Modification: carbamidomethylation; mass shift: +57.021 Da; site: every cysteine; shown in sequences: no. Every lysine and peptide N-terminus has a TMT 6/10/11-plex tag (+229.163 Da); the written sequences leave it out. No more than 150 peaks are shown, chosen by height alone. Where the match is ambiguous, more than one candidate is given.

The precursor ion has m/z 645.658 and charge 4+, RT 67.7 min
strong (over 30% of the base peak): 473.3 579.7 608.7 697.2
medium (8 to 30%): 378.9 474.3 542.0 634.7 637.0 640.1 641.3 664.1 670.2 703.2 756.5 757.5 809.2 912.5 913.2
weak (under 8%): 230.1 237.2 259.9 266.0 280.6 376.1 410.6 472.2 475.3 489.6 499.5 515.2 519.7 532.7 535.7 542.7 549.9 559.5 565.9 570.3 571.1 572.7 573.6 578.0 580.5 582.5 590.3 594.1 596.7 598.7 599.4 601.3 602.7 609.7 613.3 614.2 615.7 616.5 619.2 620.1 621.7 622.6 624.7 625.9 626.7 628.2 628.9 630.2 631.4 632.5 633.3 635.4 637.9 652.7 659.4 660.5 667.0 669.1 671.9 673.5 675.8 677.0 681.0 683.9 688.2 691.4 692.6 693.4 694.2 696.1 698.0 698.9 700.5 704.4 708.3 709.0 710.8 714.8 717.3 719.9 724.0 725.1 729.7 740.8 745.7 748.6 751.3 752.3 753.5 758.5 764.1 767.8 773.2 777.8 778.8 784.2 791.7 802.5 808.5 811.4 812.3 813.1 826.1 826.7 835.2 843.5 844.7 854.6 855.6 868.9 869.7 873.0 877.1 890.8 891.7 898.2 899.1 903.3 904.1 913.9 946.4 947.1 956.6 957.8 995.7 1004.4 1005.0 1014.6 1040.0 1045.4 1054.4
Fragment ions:
y2 473.3
y4 659.4
y5 756.5
y5^2 378.9
y6 843.5
b6^2 664.1
b9^3 542.0
b10^3 579.7
b11^2 912.5
b11^3 608.7
y2 isotope 474.3
Plausible peptides:
  KTPSKPPAQLSPSVPK via the M+1 peak, probability 75%
  KTPSKPPAQ(deam)LSPSVPK, probability 10%
A deamidated peptide is hard to tell from a heavier isotope of the unmodified one.
Protein: DNA repair protein XRCC1 (XRCC1, P18887)
Species: Homo sapiens
Measured neutral mass: 2578.603 Da (M+1 peak)

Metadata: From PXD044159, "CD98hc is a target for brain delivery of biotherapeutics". Sample source (organism): Homo sapiens. The proteins underwent trypsin digestion. Measured on Orbitrap Fusion (CID). MS2 resolution: low (0.5 m/z tolerance).